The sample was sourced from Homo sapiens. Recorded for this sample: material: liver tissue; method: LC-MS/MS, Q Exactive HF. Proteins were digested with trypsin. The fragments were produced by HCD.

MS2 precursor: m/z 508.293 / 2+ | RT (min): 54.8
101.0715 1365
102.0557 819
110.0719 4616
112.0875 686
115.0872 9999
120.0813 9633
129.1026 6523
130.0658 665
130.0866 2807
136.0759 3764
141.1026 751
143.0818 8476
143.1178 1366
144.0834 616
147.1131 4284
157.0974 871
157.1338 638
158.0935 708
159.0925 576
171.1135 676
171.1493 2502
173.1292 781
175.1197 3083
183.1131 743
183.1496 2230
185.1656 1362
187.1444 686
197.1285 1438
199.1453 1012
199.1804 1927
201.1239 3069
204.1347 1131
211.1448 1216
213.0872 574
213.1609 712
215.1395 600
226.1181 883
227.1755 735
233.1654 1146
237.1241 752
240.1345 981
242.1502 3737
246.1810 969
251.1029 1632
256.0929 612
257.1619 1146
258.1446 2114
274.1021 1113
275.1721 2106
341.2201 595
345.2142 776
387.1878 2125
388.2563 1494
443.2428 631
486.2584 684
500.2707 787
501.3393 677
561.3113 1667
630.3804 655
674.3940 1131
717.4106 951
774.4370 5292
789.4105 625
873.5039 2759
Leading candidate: (+43.01)-VVGSELIQK (0.99)
Modified residues: carbamylation on the N-terminus; Molecular formula: C44H78N12O15; Monoisotopic mass: 1014.5710 Da; Backbone bonds with an ion: 8 of 8; Residues the ladder does not order: none
Peak identities: immonium Q = 101.07, immonium E = 102.06, a1 = 115.09, y1-H2O = 129.10, y1-NH3 = 130.09, b1 = 143.08, b1 13C = 144.08, y1 = 147.11, b2 = 242.15, int(GSE-H2O) = 256.09, y2-H2O = 257.16, y2-NH3 = 258.14, int(GSE) = 274.10, y2 = 275.17, int(GSEL) = 387.19, y3 = 388.26, y4 = 501.34, y5 = 630.38, y6 = 717.41, y7 = 774.44, y8 = 873.50